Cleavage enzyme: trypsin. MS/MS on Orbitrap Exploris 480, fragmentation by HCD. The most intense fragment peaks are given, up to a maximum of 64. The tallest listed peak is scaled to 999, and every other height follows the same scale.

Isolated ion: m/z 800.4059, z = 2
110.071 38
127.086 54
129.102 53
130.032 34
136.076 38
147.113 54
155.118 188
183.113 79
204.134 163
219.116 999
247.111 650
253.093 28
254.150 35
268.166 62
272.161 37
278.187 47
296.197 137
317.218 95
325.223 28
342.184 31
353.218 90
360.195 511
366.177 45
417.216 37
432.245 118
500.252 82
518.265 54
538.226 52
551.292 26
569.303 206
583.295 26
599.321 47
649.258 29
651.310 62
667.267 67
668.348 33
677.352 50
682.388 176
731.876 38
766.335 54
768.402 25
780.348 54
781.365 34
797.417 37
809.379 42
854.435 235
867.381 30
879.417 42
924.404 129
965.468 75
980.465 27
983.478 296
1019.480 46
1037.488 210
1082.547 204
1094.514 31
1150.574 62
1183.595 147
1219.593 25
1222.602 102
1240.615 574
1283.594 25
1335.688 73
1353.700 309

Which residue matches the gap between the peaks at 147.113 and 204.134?
A gap of 57.021 fits glycine (G), residue mass 57.021.

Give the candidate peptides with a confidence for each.
M[Oxidation]VLGTVEGDLHDIGK (prob. 0.99)

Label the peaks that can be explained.
110.071 -> immonium H | 129.102 -> y1-H2O | 147.113 -> y1 | 183.113 -> b2-CH4SO | 204.134 -> y2 | 219.116 -> a2 | 247.111 -> b2 | 253.093 -> internal-HD | 254.150 -> internal-LGT-H2O | 272.161 -> internal-LGT | 296.197 -> b3-CH4SO | 317.218 -> y3 | 342.184 -> b3-H2O | 353.218 -> b4-CH4SO | 360.195 -> b3 | 366.177 -> internal-DLH | 417.216 -> b4 | 432.245 -> y4 | 500.252 -> b5-H2O | 518.265 -> b5 | 551.292 -> y5-H2O | 569.303 -> y5 | 583.295 -> y11-H2O^2 | 599.321 -> b6-H2O | 668.348 -> y13-H2O^2 | 677.352 -> y13^2 | 682.388 -> y6 | 768.402 -> precursor-CH4SO^2 | 797.417 -> y7 | 854.435 -> y8 | 965.468 -> y9-H2O | 983.478 -> y9 | 1082.547 -> y10 | 1183.595 -> y11 | 1219.593 -> b12-CH4SO | 1222.602 -> y12-H2O | 1240.615 -> y12 | 1283.594 -> b12 | 1335.688 -> y13-H2O | 1353.700 -> y13

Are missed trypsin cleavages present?
Zero.

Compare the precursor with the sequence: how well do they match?
We calculate m/z 800.4060, so the error is -0.1 ppm.